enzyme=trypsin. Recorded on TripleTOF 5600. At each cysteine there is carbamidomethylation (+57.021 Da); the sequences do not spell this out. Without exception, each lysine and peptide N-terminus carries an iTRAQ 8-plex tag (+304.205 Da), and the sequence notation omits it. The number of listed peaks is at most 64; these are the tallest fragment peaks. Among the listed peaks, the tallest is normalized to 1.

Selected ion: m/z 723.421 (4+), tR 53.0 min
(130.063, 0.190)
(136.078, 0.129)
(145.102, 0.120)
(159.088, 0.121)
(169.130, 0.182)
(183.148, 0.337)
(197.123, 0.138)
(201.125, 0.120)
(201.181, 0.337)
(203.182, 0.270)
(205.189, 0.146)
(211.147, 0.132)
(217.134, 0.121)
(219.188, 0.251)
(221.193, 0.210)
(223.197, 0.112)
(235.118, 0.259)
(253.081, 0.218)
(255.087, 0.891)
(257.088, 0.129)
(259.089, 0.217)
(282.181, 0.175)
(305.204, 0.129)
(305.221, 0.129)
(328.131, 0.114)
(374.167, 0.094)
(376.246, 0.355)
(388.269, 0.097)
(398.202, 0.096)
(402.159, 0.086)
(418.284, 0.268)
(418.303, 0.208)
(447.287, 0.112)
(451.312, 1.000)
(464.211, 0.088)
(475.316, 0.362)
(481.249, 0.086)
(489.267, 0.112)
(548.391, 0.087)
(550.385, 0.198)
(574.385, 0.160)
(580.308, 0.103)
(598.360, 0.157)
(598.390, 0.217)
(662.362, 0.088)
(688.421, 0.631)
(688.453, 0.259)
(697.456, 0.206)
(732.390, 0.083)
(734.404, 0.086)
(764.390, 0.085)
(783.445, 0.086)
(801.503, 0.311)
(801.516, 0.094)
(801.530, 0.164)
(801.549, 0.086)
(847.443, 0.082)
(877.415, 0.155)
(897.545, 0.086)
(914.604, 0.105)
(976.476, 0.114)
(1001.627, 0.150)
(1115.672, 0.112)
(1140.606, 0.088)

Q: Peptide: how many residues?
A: 22 residues in total.

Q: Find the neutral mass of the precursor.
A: 2889.655 Da, obtained as 4 × (m/z − 1.00728).

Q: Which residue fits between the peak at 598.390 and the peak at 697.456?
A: A residue mass of 99.068, that of valine (V), matches the observed gap of 99.066.

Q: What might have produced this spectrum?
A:
1) AVVNIISNPVNSTVPIAAEVFK - very high, 99%

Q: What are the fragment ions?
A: 282.18 int. PIA; 376.25 b1; 398.20 int. SNPV; 451.31 y1; 475.32 b2; 574.39 b3; 598.39 y2; 688.42 b4; 697.46 y3; 801.52 b5; 897.55 y5; 914.60 b6; 1001.63 b7; 1115.67 b8

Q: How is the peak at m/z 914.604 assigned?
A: The signal at m/z 914.604 is annotated b6: the first 6 residues (AVVNII), charge 1+.

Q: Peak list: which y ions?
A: y1, y2, y3 and y5.